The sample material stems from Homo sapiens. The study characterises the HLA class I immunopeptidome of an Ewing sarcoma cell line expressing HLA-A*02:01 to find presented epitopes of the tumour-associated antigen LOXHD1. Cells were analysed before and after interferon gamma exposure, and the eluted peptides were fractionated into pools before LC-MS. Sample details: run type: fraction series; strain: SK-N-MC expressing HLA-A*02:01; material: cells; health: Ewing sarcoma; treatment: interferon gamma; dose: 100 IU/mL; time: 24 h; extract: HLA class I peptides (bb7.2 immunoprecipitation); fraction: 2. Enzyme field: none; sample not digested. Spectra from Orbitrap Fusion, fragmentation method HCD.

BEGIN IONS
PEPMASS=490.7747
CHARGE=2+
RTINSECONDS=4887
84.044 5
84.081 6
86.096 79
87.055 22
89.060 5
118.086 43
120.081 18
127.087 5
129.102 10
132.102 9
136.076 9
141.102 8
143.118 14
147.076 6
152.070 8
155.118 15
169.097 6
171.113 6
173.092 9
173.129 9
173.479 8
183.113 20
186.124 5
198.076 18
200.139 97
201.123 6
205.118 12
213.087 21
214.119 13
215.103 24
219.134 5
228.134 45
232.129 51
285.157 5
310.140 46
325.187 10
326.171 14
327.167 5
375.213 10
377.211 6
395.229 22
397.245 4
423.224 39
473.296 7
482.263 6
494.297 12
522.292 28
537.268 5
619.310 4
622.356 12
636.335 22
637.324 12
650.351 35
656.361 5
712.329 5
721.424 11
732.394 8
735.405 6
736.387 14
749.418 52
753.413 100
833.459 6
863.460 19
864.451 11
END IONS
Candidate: NLPPDLVNV
Confidence: very strong, 99%
Modifications: none
Precursor mass error: +1.0 ppm
Explained intensity: 72%
Protein's organism: Homo sapiens
Observed mass: 979.535 Da
Fragment assignments:
* 118.086 = y1+
* 232.129 = y2+
* 656.361 = y6+
* 753.413 = y7+
* 228.134 = b2+
* 325.187 = b3+
* 537.268 = b5+
* 650.351 = b6+
* 749.418 = b7+
* 863.460 = b8+
* 214.119 = y2-H2O+
* 215.103 = y2-NH3+
* 735.405 = y7-H2O+
* 736.387 = y7-NH3+
* 732.394 = b7-NH3+
* 87.055 = a1+
* 200.139 = a2+
* 622.356 = a6+
* 721.424 = a7+
* 482.263 = parent-NH3++
* 213.087 = int. PD
* 310.140 = int. PPD
* 326.171 = int. PDL
* 423.224 = int. LPPD
* 522.292 = int. PPDLV
* 636.335 = int. PPDLVN
* 86.096 = imm L/I